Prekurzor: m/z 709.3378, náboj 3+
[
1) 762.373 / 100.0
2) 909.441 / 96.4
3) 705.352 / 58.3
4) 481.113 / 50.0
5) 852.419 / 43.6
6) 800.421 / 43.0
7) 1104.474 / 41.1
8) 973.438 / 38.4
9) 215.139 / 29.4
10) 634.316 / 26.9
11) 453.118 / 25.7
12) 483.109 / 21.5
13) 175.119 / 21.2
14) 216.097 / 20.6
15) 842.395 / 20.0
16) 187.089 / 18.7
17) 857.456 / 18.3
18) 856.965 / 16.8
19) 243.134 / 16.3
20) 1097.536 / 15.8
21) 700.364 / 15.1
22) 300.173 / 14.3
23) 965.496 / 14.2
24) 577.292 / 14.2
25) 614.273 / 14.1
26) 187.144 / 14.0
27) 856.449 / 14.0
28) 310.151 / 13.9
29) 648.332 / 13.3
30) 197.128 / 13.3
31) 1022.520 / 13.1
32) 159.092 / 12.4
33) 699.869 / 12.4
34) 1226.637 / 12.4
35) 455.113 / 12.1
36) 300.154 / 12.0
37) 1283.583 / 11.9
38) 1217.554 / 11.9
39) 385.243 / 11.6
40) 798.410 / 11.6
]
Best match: TWHGGFVGMMIFGASE[+57.0215]VSR (very weak, 35%)
Observed mass: 2124.992 Da
Peak assignments: 762.373 [y7]; 909.441 [y8]; 705.352 [y6]; 1104.474 [b10]; 973.438 [b9]; 634.316 [y5]; 175.119 [y1]; 216.097 [GAS internal]; 842.395 [b8]; 577.292 [y10++]; 1022.520 [y9]; 159.092 [imm. W]; 1217.554 [b11]

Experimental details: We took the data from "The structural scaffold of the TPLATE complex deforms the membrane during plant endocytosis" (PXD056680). Origin (species): Arabidopsis thaliana. Peptides were produced with trypsin as the protease.